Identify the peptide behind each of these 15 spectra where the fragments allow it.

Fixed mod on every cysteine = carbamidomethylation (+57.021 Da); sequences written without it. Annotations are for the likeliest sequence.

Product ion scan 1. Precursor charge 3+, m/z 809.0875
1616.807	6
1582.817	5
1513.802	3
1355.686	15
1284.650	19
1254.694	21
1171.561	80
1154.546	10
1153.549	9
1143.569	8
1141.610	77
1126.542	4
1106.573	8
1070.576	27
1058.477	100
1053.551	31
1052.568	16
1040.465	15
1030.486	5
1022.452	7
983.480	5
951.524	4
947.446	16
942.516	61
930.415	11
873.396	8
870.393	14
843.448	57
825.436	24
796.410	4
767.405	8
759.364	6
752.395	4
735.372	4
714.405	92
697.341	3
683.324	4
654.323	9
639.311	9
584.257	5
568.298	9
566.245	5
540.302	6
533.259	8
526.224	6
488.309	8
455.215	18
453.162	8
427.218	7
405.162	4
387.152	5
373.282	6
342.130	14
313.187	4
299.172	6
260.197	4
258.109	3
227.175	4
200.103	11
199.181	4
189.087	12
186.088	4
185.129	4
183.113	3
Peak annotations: 185.13 int(LA), 186.09 int(GQ), 189.09 b2, 199.18 int(LL-CO), 200.10 int(AQ), 227.18 int(LL), 258.11 b3-H2O, 260.20 y2, 299.17 int(GQL), 313.19 int(LAQ), 342.13 int(PED), 373.28 y3, 387.15 b4-H2O, 405.16 b4, 455.22 int(VEPE), 488.31 y4, 526.22 int(PNEGQ), 533.26 b5, 568.30 int(PEDLI), 639.31 int(PNEGQL), 714.41 y6, 825.44 y7-H2O, 843.45 y7, 873.40 b8, 930.42 b9, 942.52 y8, 1030.49 a10, 1040.47 b10-H2O, 1052.57 y9-H2O, 1053.55 y9-NH3, 1058.48 b10, 1070.58 y9, 1141.61 y10, 1143.57 a11, 1153.55 b11-H2O, 1154.55 b11-H2O isotope, 1171.56 b11, 1254.69 y11, 1284.65 b12, 1355.69 b13, 1582.82 b15
Best hit: STSEKPNEGQLLAQVEPEDLIK (confidence 99%)
Share of listed intensity explained: 85% | Backbone bonds with an ion: 15 of 21 | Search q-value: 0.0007

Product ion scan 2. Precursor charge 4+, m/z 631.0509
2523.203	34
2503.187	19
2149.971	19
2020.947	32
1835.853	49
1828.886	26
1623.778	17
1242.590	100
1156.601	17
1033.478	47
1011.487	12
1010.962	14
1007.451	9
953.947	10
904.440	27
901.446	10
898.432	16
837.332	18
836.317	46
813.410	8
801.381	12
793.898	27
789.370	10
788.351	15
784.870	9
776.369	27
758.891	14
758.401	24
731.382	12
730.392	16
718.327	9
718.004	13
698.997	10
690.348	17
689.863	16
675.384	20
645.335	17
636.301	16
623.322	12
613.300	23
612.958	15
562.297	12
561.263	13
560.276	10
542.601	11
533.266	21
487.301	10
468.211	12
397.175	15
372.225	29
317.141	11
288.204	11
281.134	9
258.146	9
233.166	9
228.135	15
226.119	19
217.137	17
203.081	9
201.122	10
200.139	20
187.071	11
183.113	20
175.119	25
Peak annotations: 258.15 y2-NH3, 281.13 b4^2+, 317.14 b2, 372.23 y3, 533.27 a4, 561.26 b4, 636.30 b17^3+, 689.86 y13^2+, 718.33 b12-H2O^2+, 758.40 y14^2+, 793.90 y15^2+, 801.38 y7, 836.32 b6, 898.43 y8, 953.95 b17^2+, 1010.96 b18^2+, 1623.78 b14, 1835.85 b16, 2020.95 b18, 2149.97 b19
Best hit: RCPFCDVAHGRPVAPDANEPQK (confidence 99%)
Share of listed intensity explained: 33% | Backbone bonds with an ion: 12 of 21 | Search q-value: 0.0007

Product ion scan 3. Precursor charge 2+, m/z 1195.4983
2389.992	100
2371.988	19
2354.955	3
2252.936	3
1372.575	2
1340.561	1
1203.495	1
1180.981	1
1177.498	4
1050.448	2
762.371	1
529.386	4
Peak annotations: 1050.45 y10, 1203.50 b13, 1340.56 b14, 1372.58 y13, 2252.94 y23, 2389.99 p
Best hit: HGSGSGHSSSHGQHGSGSSYSYSR (confidence 60%); or other (confidence 40%)

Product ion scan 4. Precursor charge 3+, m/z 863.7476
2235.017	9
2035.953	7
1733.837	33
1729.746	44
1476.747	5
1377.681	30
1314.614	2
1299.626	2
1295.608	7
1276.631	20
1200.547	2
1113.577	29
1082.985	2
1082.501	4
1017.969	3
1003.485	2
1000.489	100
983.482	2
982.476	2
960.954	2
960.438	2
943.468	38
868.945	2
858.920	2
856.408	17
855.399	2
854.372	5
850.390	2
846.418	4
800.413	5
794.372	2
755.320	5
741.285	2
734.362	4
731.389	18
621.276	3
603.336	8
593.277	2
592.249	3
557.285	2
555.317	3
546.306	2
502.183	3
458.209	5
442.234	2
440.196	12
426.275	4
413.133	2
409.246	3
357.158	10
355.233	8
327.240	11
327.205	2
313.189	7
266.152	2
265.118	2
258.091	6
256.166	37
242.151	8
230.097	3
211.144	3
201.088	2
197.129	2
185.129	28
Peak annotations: 185.13 b2, 201.09 int(AE), 230.10 int(PC-CO), 242.15 int(AAV), 256.17 b3, 258.09 int(PC), 265.12 int(TY), 313.19 int(AAVA), 327.24 a4, 355.23 b4, 357.16 int(PCV), 409.25 y3, 426.28 b5, 458.21 int(PCVT), 546.31 y4, 555.32 b6, 557.29 y11^2+, 603.34 y5, 621.28 int(PCVTY), 731.39 y7, 734.36 int(PCVTYI), 846.42 y8, 856.41 b9, 858.92 y16-NH3^2+, 943.47 y9, 960.44 y18^2+, 982.48 y10-H2O, 983.48 y10-H2O isotope, 1000.49 y10, 1017.97 y19^2+, 1082.50 y20^2+, 1113.58 y11, 1276.63 y12, 1295.61 b13-H2O, 1377.68 y13, 1476.75 y14, 1733.84 y16, 2235.02 y21
Best hit: IAAVAEDGEPCVTYIGPDGAGHYVK (confidence 99%)
Share of listed intensity explained: 80% | Backbone bonds with an ion: 18 of 24 | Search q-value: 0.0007

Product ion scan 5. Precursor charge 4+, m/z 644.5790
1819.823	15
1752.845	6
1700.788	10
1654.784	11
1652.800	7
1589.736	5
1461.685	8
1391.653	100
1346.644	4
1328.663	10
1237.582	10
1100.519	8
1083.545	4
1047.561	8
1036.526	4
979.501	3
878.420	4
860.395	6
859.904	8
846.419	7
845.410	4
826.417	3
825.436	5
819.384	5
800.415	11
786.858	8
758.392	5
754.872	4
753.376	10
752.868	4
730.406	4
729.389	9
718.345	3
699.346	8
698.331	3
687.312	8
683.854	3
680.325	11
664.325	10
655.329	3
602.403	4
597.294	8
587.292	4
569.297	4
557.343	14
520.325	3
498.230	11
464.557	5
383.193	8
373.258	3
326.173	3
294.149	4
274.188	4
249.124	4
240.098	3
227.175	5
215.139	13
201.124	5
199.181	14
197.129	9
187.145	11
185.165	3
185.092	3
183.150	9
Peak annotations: 199.18 a2, 227.18 b2, 383.19 int(PLGD), 464.56 y13^3+, 687.31 y13-H2O^2+, 729.39 b14-H2O^2+, 752.87 y14^2+, 826.42 y15^2+, 979.50 y9-CH4SO, 1036.53 y10-CH4SO, 1100.52 y10, 1237.58 y11, 1391.65 y13, 1752.85 y16
Best hit: LLPLGDDVTFIPGHGPM[+15.9949]STLGHER (confidence 90%)
Share of listed intensity explained: 37% | Backbone bonds with an ion: 7 of 23 | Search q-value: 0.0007

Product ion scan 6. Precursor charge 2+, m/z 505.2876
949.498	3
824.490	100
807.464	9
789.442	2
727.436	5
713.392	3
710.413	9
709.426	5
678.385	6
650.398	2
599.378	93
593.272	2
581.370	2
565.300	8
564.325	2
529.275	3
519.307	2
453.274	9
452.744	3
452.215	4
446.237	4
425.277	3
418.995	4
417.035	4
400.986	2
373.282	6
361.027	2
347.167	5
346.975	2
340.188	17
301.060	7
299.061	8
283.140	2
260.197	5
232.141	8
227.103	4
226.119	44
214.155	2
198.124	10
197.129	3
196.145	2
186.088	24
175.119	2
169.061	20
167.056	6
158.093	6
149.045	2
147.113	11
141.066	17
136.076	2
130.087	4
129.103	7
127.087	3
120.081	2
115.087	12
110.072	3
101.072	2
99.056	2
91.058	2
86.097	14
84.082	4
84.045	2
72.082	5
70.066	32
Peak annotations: 70.07 immonium P, 84.05 immonium E-H2O, 84.08 immonium K-NH3, 86.10 immonium L/I, 101.07 immonium Q, 129.10 y1-H2O, 130.09 y1-NH3, 147.11 y1, 158.09 a2, 169.06 b2-NH3, 186.09 b2, 198.12 int(PQ-CO), 226.12 int(PQ), 227.10 int(PE), 260.20 y2, 283.14 b3, 340.19 int(PEL), 373.28 y3, 452.22 int(PQPE), 453.27 int(PELL), 565.30 int(PQPEL), 581.37 y5-H2O, 599.38 y5, 678.39 int(PQPELL), 709.43 y6-H2O, 710.41 y6-NH3, 727.44 y6, 807.46 y7-NH3, 824.49 y7
Best hit: ANPQPELLK (confidence 99%)
Share of listed intensity explained: 78% | Backbone bonds with an ion: 6 of 8 | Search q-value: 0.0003

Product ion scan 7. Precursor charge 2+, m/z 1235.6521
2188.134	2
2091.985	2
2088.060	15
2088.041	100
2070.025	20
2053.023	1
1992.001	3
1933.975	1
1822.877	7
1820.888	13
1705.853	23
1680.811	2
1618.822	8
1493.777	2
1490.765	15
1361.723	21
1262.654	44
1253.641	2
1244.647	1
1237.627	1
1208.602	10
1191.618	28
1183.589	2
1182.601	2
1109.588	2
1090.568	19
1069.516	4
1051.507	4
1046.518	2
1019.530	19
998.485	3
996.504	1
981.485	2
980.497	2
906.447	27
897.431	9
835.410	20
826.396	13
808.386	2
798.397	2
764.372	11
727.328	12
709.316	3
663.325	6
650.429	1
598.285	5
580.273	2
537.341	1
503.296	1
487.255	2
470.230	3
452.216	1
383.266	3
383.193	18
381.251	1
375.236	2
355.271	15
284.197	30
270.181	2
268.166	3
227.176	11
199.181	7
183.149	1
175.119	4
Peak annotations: 175.12 y1, 199.18 a2, 227.18 b2, 268.17 int(PGL), 270.18 int(LGV), 284.20 b3, 355.27 a4, 375.24 y3, 383.19 int(PGLD), 383.27 b4, 503.30 y4, 537.34 b6, 598.29 int(PGLDSQ), 650.43 b7, 663.33 y5, 764.37 y6, 835.41 y7, 906.45 y8, 1019.53 y9, 1090.57 y10, 1109.59 b11, 1191.62 y11, 1244.65 y12-H2O, 1262.65 y12, 1361.72 y13, 1490.77 y14, 1618.82 y15, 1705.85 y16, 1820.89 y17, 1933.98 y18, 2070.03 y20-H2O, 2088.04 y20
Best hit: ILGVPGLDSQEVATALAATCQSLR (confidence 99%)
Share of listed intensity explained: 80% | Backbone bonds with an ion: 20 of 23 | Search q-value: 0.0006

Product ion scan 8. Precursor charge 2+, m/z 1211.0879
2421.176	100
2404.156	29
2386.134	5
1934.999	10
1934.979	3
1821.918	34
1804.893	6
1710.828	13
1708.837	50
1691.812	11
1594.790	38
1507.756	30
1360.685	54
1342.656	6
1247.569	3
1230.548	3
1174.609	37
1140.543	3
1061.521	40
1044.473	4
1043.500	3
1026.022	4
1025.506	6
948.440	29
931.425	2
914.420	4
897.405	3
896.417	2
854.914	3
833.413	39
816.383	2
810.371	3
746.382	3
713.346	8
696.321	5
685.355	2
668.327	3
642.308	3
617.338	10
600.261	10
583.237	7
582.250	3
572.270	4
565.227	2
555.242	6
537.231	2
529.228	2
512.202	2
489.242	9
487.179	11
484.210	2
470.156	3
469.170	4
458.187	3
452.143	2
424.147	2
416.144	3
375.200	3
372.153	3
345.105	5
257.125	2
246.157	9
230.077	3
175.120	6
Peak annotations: 175.12 y1, 230.08 int(ND), 246.16 y2, 257.13 b3, 345.11 int(NDD), 372.15 b4, 375.20 y3, 416.14 int(ANDD), 458.19 int(NDDL), 469.17 b5-H2O, 470.16 b5-NH3, 487.18 b5, 489.24 y4, 572.27 a6, 582.25 b6-H2O, 583.24 b6-NH3, 600.26 b6, 617.34 y5, 685.36 a7, 696.32 b7-NH3, 713.35 b7, 746.38 y6, 810.37 b8-NH3, 816.38 y7-NH3, 833.41 y7, 854.91 y14^2+, 896.42 b9-H2O, 897.41 b9-NH3, 914.42 b9, 948.44 y8, 1044.47 b10-NH3, 1061.52 y9, 1174.61 y10, 1230.55 b11-NH3, 1247.57 b11, 1342.66 b12-H2O, 1360.69 y11, 1507.76 y12, 1594.79 y13, 1691.81 y14-NH3, 1708.84 y14, 1804.89 y15-NH3, 1821.92 y15, 1935.00 y16, 2421.18 p
Best hit: AANDDLLNSFWLLDSEKNEAR (confidence 99%)
Share of listed intensity explained: 87% | Backbone bonds with an ion: 18 of 20 | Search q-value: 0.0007

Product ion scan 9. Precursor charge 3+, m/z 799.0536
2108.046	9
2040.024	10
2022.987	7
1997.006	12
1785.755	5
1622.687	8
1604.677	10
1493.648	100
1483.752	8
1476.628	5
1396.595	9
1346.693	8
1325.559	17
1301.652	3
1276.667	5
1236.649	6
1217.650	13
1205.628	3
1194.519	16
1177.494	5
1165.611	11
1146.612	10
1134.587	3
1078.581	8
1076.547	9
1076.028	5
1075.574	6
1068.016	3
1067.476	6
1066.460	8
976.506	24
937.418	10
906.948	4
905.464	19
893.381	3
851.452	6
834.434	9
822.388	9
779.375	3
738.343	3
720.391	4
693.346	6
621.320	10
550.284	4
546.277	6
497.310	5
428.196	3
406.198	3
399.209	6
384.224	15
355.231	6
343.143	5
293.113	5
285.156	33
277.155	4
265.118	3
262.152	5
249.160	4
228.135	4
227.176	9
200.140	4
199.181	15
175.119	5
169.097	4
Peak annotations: 169.10 int(PA), 175.12 y1, 199.18 int(II-CO), 200.14 int(VQ-CO), 227.18 int(II), 228.14 int(VQ), 249.16 int(IY-CO), 262.15 y2, 265.12 int(YE-CO), 277.16 int(IY), 285.16 b3, 293.11 int(YE), 384.22 b4, 399.21 y3, 406.20 int(IYE), 428.20 int(PAMQ), 497.31 b5, 546.28 y4, 693.35 y5, 822.39 y6, 893.38 y14^2+, 937.42 y7, 1066.46 y8, 1177.49 y9-NH3, 1194.52 y9, 1325.56 y10, 1396.60 y11, 1476.63 y12-NH3, 1493.65 y12, 1604.68 y13-H2O, 1622.69 y13, 1785.76 y14
Best hit: GVQVIIYEPAMQEDEFFHSR (confidence 99%)
Share of listed intensity explained: 59% | Backbone bonds with an ion: 17 of 19 | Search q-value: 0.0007

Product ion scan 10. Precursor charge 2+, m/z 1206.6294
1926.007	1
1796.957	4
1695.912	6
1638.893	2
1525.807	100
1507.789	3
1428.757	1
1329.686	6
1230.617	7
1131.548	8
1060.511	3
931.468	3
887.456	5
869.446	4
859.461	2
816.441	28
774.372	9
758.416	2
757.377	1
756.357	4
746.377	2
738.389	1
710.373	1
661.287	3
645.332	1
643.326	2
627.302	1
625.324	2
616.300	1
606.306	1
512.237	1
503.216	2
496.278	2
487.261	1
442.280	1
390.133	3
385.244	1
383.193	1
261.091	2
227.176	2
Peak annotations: 227.18 b2, 261.09 int(ME), 390.13 int(MEE), 487.26 b4, 503.22 int(LMEE), 606.31 y5, 616.30 b5, 746.38 a7, 756.36 b7-H2O, 774.37 b7, 816.44 y7, 859.46 a8, 869.45 b8-H2O, 887.46 b8, 931.47 y8, 1060.51 y9, 1131.55 y10, 1230.62 y11, 1329.69 y12, 1428.76 y13, 1507.79 y14-H2O, 1525.81 y14, 1638.89 y15, 1695.91 y16, 1796.96 y17, 1926.01 y18
Best hit: LLMEETGIPVVVAEDPLTCVAR (confidence 99%)
Share of listed intensity explained: 91% | Backbone bonds with an ion: 14 of 21 | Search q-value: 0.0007

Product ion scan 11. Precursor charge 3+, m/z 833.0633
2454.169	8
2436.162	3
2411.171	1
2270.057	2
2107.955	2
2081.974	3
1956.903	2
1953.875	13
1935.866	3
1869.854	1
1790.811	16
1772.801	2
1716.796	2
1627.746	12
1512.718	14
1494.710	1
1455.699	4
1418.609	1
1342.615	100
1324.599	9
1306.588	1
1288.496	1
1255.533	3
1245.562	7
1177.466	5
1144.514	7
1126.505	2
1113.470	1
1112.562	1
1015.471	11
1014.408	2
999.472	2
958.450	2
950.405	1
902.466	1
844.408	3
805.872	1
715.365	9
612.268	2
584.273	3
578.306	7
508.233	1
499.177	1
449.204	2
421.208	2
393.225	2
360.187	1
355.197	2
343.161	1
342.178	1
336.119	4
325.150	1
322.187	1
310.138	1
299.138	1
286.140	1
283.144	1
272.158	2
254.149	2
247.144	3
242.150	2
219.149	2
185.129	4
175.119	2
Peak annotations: 175.12 y1, 185.13 b2, 254.15 b3-H2O, 272.16 b3, 322.19 y2, 355.20 b4-H2O, 393.23 y3, 578.31 y5, 715.37 y6, 844.41 y7, 958.45 y8, 1015.47 y9, 1126.51 y10-H2O, 1144.51 y10, 1245.56 y11, 1324.60 y12-H2O, 1342.62 y12, 1455.70 y13
Best hit: LASTRYYDALPTEGNEHGQAFR isolated at M+1 (confidence 90%)
Share of listed intensity explained: 55% | Backbone bonds with an ion: 14 of 21

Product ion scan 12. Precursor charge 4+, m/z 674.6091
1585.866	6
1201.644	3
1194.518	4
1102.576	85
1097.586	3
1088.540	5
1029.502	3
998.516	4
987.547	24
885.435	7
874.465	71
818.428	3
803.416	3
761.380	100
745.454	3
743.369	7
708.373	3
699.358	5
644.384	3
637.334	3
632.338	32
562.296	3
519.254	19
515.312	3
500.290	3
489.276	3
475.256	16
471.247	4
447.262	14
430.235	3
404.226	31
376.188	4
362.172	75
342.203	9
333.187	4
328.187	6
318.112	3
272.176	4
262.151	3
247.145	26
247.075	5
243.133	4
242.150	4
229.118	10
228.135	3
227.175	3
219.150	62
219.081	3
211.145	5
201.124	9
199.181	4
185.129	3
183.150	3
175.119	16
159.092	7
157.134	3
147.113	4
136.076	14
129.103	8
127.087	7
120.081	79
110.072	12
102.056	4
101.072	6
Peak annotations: 101.07 immonium Q, 102.06 immonium E, 110.07 immonium H, 120.08 immonium F, 175.12 y1, 219.08 a2, 247.08 b2, 318.11 b3, 1585.87 y14
Best hit: DMALGGQGAPLVPAFHQALLAHPVER (confidence 90%)
Share of listed intensity explained: 15% | Backbone bonds with an ion: 4 of 25 | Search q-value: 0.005

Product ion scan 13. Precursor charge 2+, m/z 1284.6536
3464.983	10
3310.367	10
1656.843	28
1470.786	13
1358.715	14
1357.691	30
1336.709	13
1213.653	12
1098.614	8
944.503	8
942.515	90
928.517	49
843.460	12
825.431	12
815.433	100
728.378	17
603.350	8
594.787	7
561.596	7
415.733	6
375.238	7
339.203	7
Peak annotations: no assignments
Best hit: unidentified

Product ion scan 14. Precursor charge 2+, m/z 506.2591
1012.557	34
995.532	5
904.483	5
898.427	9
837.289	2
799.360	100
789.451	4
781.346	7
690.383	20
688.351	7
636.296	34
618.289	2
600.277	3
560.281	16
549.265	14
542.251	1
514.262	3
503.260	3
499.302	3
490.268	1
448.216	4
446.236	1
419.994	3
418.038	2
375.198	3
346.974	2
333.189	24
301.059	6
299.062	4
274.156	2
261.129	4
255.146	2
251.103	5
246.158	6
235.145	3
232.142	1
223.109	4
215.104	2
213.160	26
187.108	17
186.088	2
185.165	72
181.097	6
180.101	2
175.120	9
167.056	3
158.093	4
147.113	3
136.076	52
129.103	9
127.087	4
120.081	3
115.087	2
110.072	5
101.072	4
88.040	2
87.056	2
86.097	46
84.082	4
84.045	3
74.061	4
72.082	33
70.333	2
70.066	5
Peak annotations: 72.08 immonium V, 74.06 immonium T, 86.10 immonium L/I, 88.04 immonium D, 136.08 immonium Y, 158.09 y1-NH3, 175.12 y1, 185.17 a2, 213.16 b2, 223.11 int(YS-CO), 232.14 y2, 251.10 int(YS), 333.19 y3, 448.22 y4, 549.27 y5, 618.29 y6-H2O, 636.30 y6, 781.35 y7-H2O, 799.36 y7, 898.43 y8
Best hit: LVYSTDTGR (confidence 98%)
Share of listed intensity explained: 67% | Backbone bonds with an ion: 8 of 8 | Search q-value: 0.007

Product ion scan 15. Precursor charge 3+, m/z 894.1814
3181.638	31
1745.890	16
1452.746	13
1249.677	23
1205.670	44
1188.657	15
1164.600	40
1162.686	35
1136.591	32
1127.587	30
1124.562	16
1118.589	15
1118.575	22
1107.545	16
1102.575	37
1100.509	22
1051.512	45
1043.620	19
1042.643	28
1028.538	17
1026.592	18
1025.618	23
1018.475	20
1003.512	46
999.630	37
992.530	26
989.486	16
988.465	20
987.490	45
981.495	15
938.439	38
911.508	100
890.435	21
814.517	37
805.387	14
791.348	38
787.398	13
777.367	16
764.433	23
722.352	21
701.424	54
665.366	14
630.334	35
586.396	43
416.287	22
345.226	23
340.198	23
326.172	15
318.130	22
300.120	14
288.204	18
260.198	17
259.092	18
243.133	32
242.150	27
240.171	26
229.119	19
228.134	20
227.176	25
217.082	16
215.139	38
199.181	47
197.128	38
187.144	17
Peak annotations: no assignments
Best hit: no confident match

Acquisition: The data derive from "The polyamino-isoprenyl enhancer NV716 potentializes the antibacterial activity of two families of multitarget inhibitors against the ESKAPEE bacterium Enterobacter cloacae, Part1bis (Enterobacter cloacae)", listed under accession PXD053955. The specimen is from Enterobacter cloacae. Digestion: trypsin. Instrument | Q Exactive Plus. Note that fragments of known charge are reported as if singly charged.